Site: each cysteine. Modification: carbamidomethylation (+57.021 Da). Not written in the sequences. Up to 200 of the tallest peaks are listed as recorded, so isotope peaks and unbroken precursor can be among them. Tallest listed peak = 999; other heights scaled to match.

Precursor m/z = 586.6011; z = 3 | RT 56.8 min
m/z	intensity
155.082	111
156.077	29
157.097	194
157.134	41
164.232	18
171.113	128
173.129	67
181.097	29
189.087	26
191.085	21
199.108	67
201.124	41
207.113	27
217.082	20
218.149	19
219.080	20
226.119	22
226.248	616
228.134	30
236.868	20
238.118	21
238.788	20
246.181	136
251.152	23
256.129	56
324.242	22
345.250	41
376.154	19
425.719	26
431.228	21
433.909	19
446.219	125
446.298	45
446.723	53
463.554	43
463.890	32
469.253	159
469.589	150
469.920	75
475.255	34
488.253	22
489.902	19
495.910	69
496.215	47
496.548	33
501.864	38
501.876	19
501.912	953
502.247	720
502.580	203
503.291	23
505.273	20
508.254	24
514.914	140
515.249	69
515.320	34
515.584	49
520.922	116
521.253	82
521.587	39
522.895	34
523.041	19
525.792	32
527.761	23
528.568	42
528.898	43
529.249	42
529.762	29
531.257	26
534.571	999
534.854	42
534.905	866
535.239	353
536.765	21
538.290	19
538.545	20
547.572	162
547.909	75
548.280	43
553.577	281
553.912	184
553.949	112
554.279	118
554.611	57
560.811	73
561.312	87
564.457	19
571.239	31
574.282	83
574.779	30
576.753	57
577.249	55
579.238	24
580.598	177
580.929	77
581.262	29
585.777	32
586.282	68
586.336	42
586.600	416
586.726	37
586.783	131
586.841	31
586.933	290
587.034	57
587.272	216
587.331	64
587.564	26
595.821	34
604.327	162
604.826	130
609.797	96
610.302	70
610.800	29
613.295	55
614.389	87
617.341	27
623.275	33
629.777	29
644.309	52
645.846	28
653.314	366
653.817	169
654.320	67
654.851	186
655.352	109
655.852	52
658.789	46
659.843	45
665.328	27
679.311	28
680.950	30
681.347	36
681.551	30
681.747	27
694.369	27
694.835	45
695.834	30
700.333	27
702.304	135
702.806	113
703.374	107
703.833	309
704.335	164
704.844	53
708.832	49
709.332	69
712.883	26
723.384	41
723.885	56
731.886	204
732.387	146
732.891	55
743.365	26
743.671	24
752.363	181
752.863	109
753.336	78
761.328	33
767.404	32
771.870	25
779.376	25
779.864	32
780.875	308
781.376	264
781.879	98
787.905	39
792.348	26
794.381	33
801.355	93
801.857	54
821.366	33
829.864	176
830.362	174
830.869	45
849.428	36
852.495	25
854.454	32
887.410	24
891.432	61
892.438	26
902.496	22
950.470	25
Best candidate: VGPTSAS[+79.9663]QTHVS[+79.9663]TVVK, 0.95
PTMs: phosphorylation on S7 and phosphorylation on S12 | Precursor mass error: +1.0 ppm | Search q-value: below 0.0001 | Precursor neutral mass: 1756.781 Da | Order not shown by the fragments: P3-T4, S7-Q8, H10-V11, V15-K16
Marked peaks:
ion	m/z
y2	246.181
y3	345.250
y3²⁺	173.129
y4	446.298
y5	613.295
y7	849.428
y8	950.470
y10²⁺	623.275
y11²⁺	658.789
y12²⁺	702.304
y14²⁺	801.355
y14³⁺	534.571
y15²⁺	829.864
y15³⁺	553.577
b2	157.097
y5-H3PO4	515.320
y6-H3PO4	614.389
y8-H3PO4	852.495
y9-NH3²⁺	531.257
y10-H3PO4²⁺	574.282
y11-H3PO4²⁺	609.797
y12-H3PO4²⁺	653.314
y13-H3PO4²⁺	703.833
y14-H3PO4²⁺	752.363
y14-H2O²⁺	792.348
y15-H3PO4²⁺	780.875
p-H3PO4³⁺	553.949
p-H2O³⁺	580.598
p³⁺	586.600
internal GPT-H2O	238.118
internal GPT	256.129
y14³⁺ 13C	534.905
y14³⁺ 13C2	535.239
y15³⁺ 13C	553.912
p-H3PO4³⁺ 13C	554.279
p-H3PO4³⁺ 13C2	554.611
y10-H3PO4²⁺ 13C	574.779
p-H2O³⁺ 13C	580.929
p-H2O³⁺ 13C2	581.262
y11-H3PO4²⁺ 13C	610.302
y11-H3PO4²⁺ 13C2	610.800
y12-H3PO4²⁺ 13C	653.817
y12-H3PO4²⁺ 13C2	654.320
y12²⁺ 13C	702.806
y13-H3PO4²⁺ 13C	704.335
y13-H3PO4²⁺ 13C2	704.844
y14-H3PO4²⁺ 13C	752.863
y15-H3PO4²⁺ 13C	781.376
y15-H3PO4²⁺ 13C2	781.879
y14²⁺ 13C	801.857
y15²⁺ 13C	830.362
y15²⁺ 13C2	830.869

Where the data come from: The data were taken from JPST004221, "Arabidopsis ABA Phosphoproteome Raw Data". The biological source of the sample is Arabidopsis thaliana. Experimental condition: strain: Col-0; genotype: wild type; material: shoot; treatment: abscisic acid (ABA); dose: 50 µM; time: 90 min; extract: phosphopeptide enrichment (HAMMOC). The proteins were cleaved with trypsin. Note that the data were acquired on Q Exactive with HCD fragmentation.